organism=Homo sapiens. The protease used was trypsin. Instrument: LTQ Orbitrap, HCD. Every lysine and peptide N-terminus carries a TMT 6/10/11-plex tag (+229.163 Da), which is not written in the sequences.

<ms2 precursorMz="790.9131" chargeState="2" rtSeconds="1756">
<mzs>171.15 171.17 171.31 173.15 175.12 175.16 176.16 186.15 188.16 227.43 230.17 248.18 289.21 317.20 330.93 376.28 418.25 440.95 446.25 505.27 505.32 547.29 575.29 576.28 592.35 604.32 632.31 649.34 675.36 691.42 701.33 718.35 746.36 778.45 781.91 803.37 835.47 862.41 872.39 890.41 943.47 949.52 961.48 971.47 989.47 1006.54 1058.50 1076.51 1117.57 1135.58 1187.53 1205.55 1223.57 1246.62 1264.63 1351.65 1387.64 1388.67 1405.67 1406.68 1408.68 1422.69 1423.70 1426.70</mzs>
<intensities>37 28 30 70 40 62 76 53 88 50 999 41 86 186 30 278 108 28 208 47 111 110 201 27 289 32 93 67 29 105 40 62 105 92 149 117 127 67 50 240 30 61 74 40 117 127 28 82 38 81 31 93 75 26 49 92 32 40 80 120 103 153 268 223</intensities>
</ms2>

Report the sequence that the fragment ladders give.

Charge 2+ and m/z 790.9131 put the neutral mass of the precursor at 1579.812 Da.

Take water plus a proton (19.018) as the start and read the y series from the C-terminus:
y1 376.28: +357.26 = K(+229.16)
y2 505.32: +129.04 = E
y3 592.35: +87.03 = S
y4 691.42: +99.07 = V
y5 778.45: +87.03 = S
y6 835.47: +57.02 = G
y7 949.52: +114.05 = N
y8 1006.54: +57.02 = G
y9 1135.58: +129.04 = E
y10 1264.63: +129.05 = E
Last y ion to MH+: 316.19 = S with the terminal +229.16

From the N-terminus, the b series, with one proton (1.007) as its origin:
b1 317.20: +316.19 = S with the terminal +229.16
b2 446.25: +129.05 = E
b3 575.29: +129.04 = E
b4 632.31: +57.02 = G
b5 746.36: +114.05 = N
b6 803.37: +57.01 = G
b7 890.41: +87.04 = S
b8 989.47: +99.06 = V
b9 1076.51: +87.04 = S
b10 1205.55: +129.04 = E
Delta (MH+ - H2O - last b): 357.26 = K(+229.16)

The matched peptide is SEEGNGSVSEK, calculated mass 1579.810 Da.

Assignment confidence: 99%
Fragment annotation: 230.17 tag ion; 592.35 y3; 376.28 y1; 890.41 b7; 446.25 b2; 575.29 b3; 317.20 b1; 781.91 precursor-H2O++; 1006.54 y8; 835.47 y6; 803.37 b6; 989.47 b8; 505.32 y2; 547.29 a3; 418.25 a2; 691.42 y4; 746.36 b5; 632.31 b4; 1205.55 b10; 778.45 y5; 289.21 a1; 1076.51 b9; 1135.58 y9; 961.48 a8; 862.41 a7; 718.35 a5; 949.52 y7; 872.39 b7-H2O; 1264.63 y10; 971.47 b8-H2O; 1117.57 y9-H2O; 1187.53 b10-H2O; 1058.50 b9-H2O; 1246.62 y10-H2O